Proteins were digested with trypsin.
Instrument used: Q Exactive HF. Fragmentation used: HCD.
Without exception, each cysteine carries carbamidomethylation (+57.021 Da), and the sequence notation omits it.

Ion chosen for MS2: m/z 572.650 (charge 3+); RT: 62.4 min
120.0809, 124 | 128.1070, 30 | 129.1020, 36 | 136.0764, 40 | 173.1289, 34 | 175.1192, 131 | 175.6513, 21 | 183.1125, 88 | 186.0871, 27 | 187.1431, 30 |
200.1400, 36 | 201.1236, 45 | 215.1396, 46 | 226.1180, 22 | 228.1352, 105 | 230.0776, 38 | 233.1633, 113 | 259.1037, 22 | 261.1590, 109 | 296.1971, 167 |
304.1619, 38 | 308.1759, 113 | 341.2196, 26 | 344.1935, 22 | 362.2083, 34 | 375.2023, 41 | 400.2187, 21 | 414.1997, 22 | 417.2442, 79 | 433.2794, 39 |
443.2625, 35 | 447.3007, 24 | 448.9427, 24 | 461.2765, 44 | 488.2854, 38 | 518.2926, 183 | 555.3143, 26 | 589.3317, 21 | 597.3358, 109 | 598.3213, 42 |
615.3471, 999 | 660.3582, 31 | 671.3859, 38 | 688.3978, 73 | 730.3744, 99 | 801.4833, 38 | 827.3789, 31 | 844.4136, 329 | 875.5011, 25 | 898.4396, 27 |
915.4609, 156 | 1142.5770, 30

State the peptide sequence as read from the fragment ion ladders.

The precursor's neutral mass is 1714.928 Da, given m/z 572.650 and charge 3+.

Start at 19.018 (water plus a proton) and follow the y series from the C-terminus:
y1 175.1192: +156.1014 = R
y2 304.1619: +129.0427 = E
y3 417.2442: +113.0823 = L/I
y4 518.2926: +101.0484 = T
y5 615.3471: +97.0545 = P
y6 730.3744: +115.0273 = D
y7 844.4136: +114.0392 = N
y8 915.4609: +71.0473 = A
y10 1142.5770: +227.1161 = possibly L/I + N, or Q + V
Difference between MH+ and the last y ion: 573.36 = a stretch of undetermined residues

Take a proton (1.007) as the start and read the b series from the N-terminus:
b2 201.1236: +200.1163 = possibly L/I + S, or T + V
b4 461.2765: +260.1529 = possibly F + L/I
b6 688.3978: +227.1213 = possibly A + R, or L/I + N, or Q + V
b7 801.4833: +113.0855 = L/I

Joining the ladders at b 461.2765 and y 1142.5770: 113.09 = L/I
Joining the ladders at b 688.3978 and y 1142.5770: 114.03 = N

The steps fix <200.1163><260.1529>LNLANDPTLER, where a mass stands for residues that they leave open. Any L could be I.

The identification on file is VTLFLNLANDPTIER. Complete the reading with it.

The gap of 200.1163 is VT, calculated 200.116.
The gap of 260.1529 is LF, calculated 260.152.
Total: 1714.925 Da calculated, 1714.928 Da from the precursor.

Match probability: 0.99
What each peak is:
120.0809 → immonium F
173.1289 → a2
175.1192 → y1
183.1125 → b2-H2O
186.0871 → int(AN)
187.1431 → int(TL-CO)
200.1400 → int(LN-CO)
201.1236 → b2
215.1396 → int(TL)
228.1352 → int(LN)
230.0776 → int(ND)
233.1633 → int(LF-CO)
261.1590 → int(LF)
296.1971 → b3-H2O
304.1619 → y2
308.1759 → y5++
341.2196 → int(LNL)
362.2083 → int(TLF)
375.2023 → int(FLN)
400.2187 → y3-NH3
414.1997 → y7-NH3++
417.2442 → y3
433.2794 → a4
443.2625 → b4-H2O
461.2765 → b4
488.2854 → int(LFLN)
518.2926 → y4
597.3358 → y5-H2O
598.3213 → y5-NH3
615.3471 → y5
671.3859 → b6-NH3
688.3978 → b6
730.3744 → y6
801.4833 → b7
827.3789 → y7-NH3
844.4136 → y7
915.4609 → y8
1142.5770 → y10